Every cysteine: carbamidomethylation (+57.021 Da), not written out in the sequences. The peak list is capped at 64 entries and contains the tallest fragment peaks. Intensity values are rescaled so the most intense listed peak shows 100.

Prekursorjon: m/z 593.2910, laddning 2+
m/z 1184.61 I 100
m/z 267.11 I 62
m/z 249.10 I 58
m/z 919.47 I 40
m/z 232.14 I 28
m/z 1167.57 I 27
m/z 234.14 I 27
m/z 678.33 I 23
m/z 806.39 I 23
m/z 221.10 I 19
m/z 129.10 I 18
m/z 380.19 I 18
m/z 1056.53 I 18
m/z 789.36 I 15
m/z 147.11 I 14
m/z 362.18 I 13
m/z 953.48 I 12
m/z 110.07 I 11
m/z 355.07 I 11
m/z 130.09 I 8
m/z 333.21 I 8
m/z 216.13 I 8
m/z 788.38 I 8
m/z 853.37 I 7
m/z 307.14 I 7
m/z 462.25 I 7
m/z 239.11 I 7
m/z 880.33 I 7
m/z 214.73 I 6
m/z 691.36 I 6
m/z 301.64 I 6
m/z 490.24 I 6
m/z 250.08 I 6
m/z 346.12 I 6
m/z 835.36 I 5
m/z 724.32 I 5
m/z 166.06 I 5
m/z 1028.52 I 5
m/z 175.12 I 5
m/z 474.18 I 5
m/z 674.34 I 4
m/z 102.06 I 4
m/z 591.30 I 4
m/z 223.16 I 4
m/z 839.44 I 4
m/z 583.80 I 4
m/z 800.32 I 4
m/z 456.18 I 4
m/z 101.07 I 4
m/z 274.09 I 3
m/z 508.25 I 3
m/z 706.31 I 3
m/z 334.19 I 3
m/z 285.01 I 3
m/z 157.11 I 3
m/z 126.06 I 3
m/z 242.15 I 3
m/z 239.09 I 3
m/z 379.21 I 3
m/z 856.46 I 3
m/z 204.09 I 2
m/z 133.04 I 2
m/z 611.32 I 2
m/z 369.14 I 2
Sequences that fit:
  EHIQSEEVSK (confidence 99%)
Modifications: none
Share of listed intensity explained: 59%
Bonds covered: 9 of 9
Neutral mass: 1184.567 Da
Assigned peaks: immonium Q at 101.07, a1 at 102.06, immonium H at 110.07, y1-18 at 129.10, y1-17 at 130.09, y1 at 147.11, y2-18 at 216.13, y2 at 234.14, a2 at 239.11, int. IQ at 242.15, b2-18 at 249.10, b2 at 267.11, y3 at 333.21, int. SEE at 346.12, b3-18 at 362.18, int. HIQ at 379.21, b3 at 380.19, y4 at 462.25, int. QSEE at 474.18, b4-18 at 490.24, b4 at 508.25, y5 at 591.30, y6 at 678.33, b6-18 at 706.31, b6 at 724.32, y7-18 at 788.38, y7-17 at 789.36, y7 at 806.39, b7-18 at 835.36, b7 at 853.37, y8 at 919.47, y9 at 1056.53

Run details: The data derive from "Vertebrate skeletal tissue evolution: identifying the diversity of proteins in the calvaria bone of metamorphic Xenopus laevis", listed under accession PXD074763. The specimen is from Xenopus laevis. Enzyme: trypsin. The instrument in this experiment was Q Exactive HF-X. Multiply charged fragments may be listed at their singly charged m/z, since the data were charge-deconvoluted.